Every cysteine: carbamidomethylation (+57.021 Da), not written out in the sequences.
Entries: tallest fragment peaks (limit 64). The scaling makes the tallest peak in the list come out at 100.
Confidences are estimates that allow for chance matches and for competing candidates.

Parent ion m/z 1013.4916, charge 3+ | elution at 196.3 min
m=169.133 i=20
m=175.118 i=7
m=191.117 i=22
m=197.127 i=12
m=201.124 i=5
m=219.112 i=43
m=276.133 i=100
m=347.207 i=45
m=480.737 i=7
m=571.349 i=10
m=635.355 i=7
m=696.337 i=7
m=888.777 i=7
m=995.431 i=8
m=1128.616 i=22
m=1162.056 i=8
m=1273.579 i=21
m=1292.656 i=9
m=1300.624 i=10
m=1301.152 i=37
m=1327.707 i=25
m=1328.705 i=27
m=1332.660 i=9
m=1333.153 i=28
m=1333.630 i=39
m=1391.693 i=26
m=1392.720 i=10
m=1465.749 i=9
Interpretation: FAGVPVFNGLTDEYHPTQMLADVLTM(+15.99)R
Estimated confidence: 40%
Alternative assignments: FAGVPVFNGLTDEYHPTQM(+15.99)LADVLTMR, probability 20%
The peaks do not settle the modification site.
Labelled peaks under the best match:
ion	m/z
y(1)	175.118
y(5)	635.355
y(12)	1391.693
b(2)	219.112
b(3)	276.133
y(12)-CH4SO	1327.707
a(2)	191.117
y(12)-CH4SO isotope	1328.705

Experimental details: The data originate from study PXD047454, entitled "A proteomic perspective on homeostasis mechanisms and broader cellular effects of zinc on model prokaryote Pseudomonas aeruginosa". The sample originates from Pseudomonas aeruginosa PAO1. The sample: material: cells; medium: M9 minimal medium; time: 16 h (mid-log phase). Digestion of the proteins employed trypsin. The experiment used Q Exactive as its mass spectrometer.